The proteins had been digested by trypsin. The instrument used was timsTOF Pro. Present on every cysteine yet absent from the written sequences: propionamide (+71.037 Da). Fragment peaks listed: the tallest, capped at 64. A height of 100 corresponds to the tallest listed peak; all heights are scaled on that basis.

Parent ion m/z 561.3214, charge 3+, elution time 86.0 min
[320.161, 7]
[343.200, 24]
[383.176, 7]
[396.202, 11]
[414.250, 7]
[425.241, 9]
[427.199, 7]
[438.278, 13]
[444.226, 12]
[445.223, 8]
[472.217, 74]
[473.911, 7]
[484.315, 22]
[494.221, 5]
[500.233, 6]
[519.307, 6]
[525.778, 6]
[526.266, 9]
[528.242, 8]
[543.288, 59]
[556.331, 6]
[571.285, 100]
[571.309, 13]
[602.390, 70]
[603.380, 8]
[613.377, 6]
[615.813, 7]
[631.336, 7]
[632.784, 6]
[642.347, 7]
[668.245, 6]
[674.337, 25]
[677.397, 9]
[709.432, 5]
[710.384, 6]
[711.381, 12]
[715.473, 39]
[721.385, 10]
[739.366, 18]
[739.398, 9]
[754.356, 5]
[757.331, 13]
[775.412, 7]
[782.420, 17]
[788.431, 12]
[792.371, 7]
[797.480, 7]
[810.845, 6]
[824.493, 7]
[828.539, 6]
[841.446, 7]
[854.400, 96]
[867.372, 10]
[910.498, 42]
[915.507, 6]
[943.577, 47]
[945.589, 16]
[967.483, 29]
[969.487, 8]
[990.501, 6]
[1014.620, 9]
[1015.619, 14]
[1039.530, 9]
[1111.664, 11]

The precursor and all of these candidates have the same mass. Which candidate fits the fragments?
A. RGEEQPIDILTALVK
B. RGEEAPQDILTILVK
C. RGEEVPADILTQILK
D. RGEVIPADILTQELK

(C)

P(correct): 0.99
What each peak is: 602.390 (y5), 715.473 (y6), 828.539 (y7), 943.577 (y8), 1014.620 (y9), 1111.664 (y10), 556.331 (y10^2), 472.217 (b4), 571.285 (b5), 739.366 (b7), 854.400 (b8), 967.483 (b9), 484.315 (y4-NH3), 543.288 (a5), 711.381 (a7), 343.200 (int LTQ)